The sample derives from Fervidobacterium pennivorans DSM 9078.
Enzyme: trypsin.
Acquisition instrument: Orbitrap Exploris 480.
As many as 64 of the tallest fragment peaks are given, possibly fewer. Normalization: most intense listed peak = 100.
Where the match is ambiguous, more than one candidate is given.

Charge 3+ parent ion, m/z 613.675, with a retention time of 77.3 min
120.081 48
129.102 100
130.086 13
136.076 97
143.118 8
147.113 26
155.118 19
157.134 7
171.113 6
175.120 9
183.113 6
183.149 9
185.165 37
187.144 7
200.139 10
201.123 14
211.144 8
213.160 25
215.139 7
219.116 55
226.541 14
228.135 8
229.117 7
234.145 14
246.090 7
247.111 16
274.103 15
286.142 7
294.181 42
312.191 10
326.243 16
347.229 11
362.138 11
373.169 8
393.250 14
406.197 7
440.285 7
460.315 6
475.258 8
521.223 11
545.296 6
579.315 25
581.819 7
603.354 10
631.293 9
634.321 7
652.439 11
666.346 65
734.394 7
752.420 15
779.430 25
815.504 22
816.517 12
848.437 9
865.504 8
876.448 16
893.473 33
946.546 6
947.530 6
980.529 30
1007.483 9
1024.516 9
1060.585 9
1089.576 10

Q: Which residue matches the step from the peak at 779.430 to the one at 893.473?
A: The separation is 114.043, consistent with asparagine (N) at residue mass 114.043.

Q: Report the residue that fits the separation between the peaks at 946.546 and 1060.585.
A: Subtraction gives 114.039, which matches the residue mass of asparagine (N) (114.043).

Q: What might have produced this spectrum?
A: LVKPLTYMNLSGEVFK
Probability correct: 99%

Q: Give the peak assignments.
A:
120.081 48 imm F
129.102 100 y1-H2O
130.086 13 y1-NH3
136.076 97 imm Y
143.118 8 n/a
147.113 26 y1
155.118 19 n/a
157.134 7 n/a
171.113 6 n/a
175.120 9 n/a
183.113 6 int LS-H2O
183.149 9 n/a
185.165 37 a2
187.144 7 int LT-CO
200.139 10 int NL-CO
201.123 14 int LS
211.144 8 b4-NH3^2
213.160 25 b2
215.139 7 int LT
219.116 55 n/a
226.541 14 n/a
228.135 8 int NL
229.117 7 int EV
234.145 14 n/a
246.090 7 int MN
247.111 16 n/a
274.103 15 int SGE
286.142 7 int GEV
294.181 42 y2
312.191 10 int PLT
326.243 16 n/a
347.229 11 n/a
362.138 11 n/a
373.169 8 int SGEV
393.250 14 y3
406.197 7 n/a
440.285 7 int KPLT
460.315 6 n/a
475.258 8 int PLTY
521.223 11 n/a
545.296 6 n/a
579.315 25 y5
581.819 7 n/a
603.354 10 n/a
631.293 9 n/a
634.321 7 n/a
652.439 11 b6
666.346 65 y6
734.394 7 n/a
752.420 15 n/a
779.430 25 y7
815.504 22 b7
816.517 12 n/a
848.437 9 n/a
865.504 8 n/a
876.448 16 y8-NH3
893.473 33 y8
946.546 6 b8
947.530 6 n/a
980.529 30 n/a
1007.483 9 y9-NH3
1024.516 9 y9
1060.585 9 b9
1089.576 10 n/a
Looks chimeric with: M[Oxidation]VDIYEIISK [z=2] - y2 234.145, b2 247.111, y3 347.229, b3 362.138, y4 460.315, y6 752.420, y7 865.504, y8 980.529